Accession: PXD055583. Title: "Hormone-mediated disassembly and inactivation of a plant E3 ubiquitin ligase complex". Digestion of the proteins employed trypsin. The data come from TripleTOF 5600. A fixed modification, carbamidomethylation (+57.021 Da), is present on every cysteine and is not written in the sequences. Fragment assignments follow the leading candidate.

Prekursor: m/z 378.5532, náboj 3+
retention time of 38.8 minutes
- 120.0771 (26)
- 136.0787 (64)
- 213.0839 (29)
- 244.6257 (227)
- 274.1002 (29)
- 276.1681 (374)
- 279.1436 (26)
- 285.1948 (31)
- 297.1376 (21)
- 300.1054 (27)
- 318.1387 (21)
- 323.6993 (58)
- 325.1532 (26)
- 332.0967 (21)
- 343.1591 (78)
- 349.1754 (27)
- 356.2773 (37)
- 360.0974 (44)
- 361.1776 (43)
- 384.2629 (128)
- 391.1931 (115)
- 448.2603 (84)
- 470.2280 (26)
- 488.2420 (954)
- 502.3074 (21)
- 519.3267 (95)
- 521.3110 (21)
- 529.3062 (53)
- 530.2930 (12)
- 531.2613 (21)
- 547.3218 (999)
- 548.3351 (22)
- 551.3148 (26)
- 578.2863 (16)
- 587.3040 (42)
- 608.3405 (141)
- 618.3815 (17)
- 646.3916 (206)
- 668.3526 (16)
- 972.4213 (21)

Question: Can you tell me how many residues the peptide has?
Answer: The peptide has 10 residues.

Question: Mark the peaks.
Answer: 276.1681 [y2 +TR], 391.1931 [y3 +D], 488.2420 [y4 +P], 244.6257 [y4++], 587.3040 [y5 +V], 285.1948 [b3 +KGV], 384.2629 [b4 +V], 547.3218 [b5 +Y], 646.3916 [b6 +V], 323.6993 [b6++], 470.2280 [y4-H2O], 529.3062 [b5-H2O], 530.2930 [b5-NH3], 519.3267 [a5]

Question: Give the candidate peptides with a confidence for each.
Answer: {"KGVVYVPDTR": "99%"}

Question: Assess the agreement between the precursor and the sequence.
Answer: The expected m/z is 378.5486, making the error +12.1 ppm.

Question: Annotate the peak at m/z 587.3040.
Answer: The peak at m/z 587.3040 is y5: the last 5 residues (VPDTR), charge 1+.

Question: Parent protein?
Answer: Pentatricopeptide repeat-containing protein At2g15690, mitochondrial (PCMP-H66, Q9ZQE5), residues 484 to 493; it is shared, with other genes numbering 3.

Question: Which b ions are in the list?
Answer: b3, b4, b5 and b6.